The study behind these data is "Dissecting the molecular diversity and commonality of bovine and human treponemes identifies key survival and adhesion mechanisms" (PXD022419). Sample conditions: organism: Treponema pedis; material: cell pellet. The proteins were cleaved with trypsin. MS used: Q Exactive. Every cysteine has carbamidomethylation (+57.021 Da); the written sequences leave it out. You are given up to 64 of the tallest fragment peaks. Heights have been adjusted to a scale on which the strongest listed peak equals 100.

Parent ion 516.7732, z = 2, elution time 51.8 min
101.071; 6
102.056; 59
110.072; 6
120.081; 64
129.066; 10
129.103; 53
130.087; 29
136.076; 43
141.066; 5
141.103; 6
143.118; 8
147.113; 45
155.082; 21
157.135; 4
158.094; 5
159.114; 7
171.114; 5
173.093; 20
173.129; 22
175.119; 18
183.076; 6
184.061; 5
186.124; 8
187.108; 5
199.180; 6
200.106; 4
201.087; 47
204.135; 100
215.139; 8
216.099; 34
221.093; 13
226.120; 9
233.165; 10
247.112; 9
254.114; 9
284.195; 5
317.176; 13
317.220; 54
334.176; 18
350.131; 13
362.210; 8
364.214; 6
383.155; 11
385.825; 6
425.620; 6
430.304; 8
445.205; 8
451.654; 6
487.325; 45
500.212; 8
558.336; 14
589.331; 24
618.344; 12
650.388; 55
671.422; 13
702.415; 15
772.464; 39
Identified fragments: imm. Q (101.071), imm. E (102.056), y1-H2O (129.103), y1-NH3 (130.087), imm. Y (136.076), internal GL-CO (143.118), y1 (147.113), a2 (155.082), internal GL (171.114), internal AE-CO (173.093), b2 (183.076), y2-H2O (186.124), y2-NH3 (187.108), internal AE (201.087), y2 (204.135), internal YG (221.093), a3 (226.120), b3 (254.114), internal GLL (284.195), y3 (317.220), internal YGL (334.176), b4 (383.155), y4 (430.304), y5 (487.325), y6 (650.388)
Ranked matches:
  [Gln->pyro-Glu]-QAAEYGLLGK, 0.99
Precursor mass error: +3.0 ppm; Intensity explained: 62%; Protein: NADH dehydrogenase (Quinone) (TPE_0918, S6A890); Protein positions: 243-252; Neutral mass: 1031.532 Da
Probably mixed in: IFTLAQALR, charge 2, m/z 516.82; its peaks: y1 (175.119), b3 (362.210), y5 (558.336), y6 (671.422), y7 (772.464)